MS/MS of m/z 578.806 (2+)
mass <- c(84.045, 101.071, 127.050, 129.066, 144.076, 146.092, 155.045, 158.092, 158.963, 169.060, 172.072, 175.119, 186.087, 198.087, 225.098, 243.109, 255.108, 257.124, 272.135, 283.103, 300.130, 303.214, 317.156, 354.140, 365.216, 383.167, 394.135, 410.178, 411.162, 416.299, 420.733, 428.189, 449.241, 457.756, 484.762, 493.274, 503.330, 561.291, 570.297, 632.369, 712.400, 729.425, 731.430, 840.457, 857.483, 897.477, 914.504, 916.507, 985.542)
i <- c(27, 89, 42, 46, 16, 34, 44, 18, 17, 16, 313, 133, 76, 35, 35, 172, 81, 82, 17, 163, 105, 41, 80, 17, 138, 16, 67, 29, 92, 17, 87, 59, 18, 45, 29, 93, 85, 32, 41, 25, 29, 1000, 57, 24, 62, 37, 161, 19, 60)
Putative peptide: GNAGQPESIKR, 99%
Mods: none | Monoisotopic mass: 1155.5996 Da | Matched intensity: 87% | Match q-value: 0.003 | Neutral mass: 1155.597 Da | Order taken from the database: G1-N2
Identified fragments: y1 at 175.119, y2 at 303.214, y3 at 416.299, y4 at 503.330, y5 at 632.369, y6 at 729.425, y6 2+ at 365.216, y7 at 857.483, y8 at 914.504, y8 2+ at 457.756, y9 at 985.542, y9 2+ at 493.274, b2 at 172.072, b3 at 243.109, b4 at 300.130, b5 at 428.189, y1-NH3 at 158.092, y6-NH3 at 712.400, y7-NH3 at 840.457, y7-NH3 2+ at 420.733, y8-NH3 at 897.477, y8-NH3 2+ at 449.241, y9-NH3 2+ at 484.762, b2-NH3 at 155.045, b3-H2O at 225.098, b4-NH3 at 283.103, b5-H2O at 410.178, b5-NH3 at 411.162, a2 at 144.076, a4 at 272.135, precursor-NH3 2+ at 570.297, int(AG) at 129.066, int(NA) at 186.087, int(AGQ) at 257.124, immonium E-H2O at 84.045, immonium Q at 101.071

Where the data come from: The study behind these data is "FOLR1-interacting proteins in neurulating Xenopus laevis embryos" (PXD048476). The biological material was derived from Xenopus laevis. The study asks how folate receptor 1 (FOLR1) acts during neural tube formation beyond its role in folate transport. FOLR1 was immunoprecipitated from lysates of neurulating Xenopus laevis embryos, and the co-precipitated proteins were identified by LC-MS/MS. Control immunoprecipitations used anti-GFP antibody or normal rabbit IgG. Enzyme: trypsin. Instrument | Q Exactive.